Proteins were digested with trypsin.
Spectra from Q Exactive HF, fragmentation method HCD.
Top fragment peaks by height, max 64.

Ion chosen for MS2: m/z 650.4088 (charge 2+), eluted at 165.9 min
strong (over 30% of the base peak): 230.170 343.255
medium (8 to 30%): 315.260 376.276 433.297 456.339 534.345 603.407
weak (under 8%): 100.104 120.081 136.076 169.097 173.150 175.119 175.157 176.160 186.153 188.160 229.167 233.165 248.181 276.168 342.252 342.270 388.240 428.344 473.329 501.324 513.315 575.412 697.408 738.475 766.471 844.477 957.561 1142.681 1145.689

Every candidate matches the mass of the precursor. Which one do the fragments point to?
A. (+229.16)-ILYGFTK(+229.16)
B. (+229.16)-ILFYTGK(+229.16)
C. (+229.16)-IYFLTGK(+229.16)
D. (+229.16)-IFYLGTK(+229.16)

B fits best.

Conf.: strong, 90%
Competing matches: (+229.16)-LIFYTGK(+229.16) [very weak, 10%]
Fragment annotation (best match):
- 120.08: imm F
- 136.08: imm Y
- 230.17: whole tag
- 315.26: a1
- 343.26: b1
- 376.28: y1
- 428.34: a2
- 433.30: y2
- 456.34: b2
- 534.35: y3
- 575.41: a3
- 603.41: b3
- 697.41: y4
- 738.48: a4
- 766.47: b4
- 844.48: y5
- 957.56: y6